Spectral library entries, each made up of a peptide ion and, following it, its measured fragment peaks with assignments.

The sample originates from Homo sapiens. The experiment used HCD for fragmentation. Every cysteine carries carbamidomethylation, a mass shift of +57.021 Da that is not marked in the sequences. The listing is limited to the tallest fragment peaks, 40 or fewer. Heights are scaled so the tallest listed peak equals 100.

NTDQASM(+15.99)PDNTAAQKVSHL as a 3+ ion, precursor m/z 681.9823
110.07	24	imm. H
129.10	21	?
143.08	26	internal AA
171.08	31	?
181.06	12	?
188.10	71	a2
198.09	13	b2-H2O
213.09	17	internal PD
216.10	74	b2
235.07	16	internal SM(+15.99)
244.09	34	internal DQ
269.16	33	y2
313.12	13	b3-H2O
327.13	14	internal PDN
331.12	19	b3
348.15	17	?
356.19	27	y3
455.26	18	y4
459.18	13	b4
575.32	15	?
583.35	18	y5
631.83	16	y12-H2O²⁺
632.32	23	y12-NH3²⁺
640.83	100	y12²⁺
671.01	16	?
676.36	50	?
676.69	41	?
694.39	13	y6-NH3
714.35	29	y13²⁺
757.86	17	y14²⁺
782.45	39	y7
793.39	19	y15²⁺
805.41	13	?
853.49	25	y8
933.45	20	?
954.54	15	y9
1046.80	14	?
1068.59	24	y10
1183.58	13	y11
1280.66	78	y12
Assignment confidence: 0.99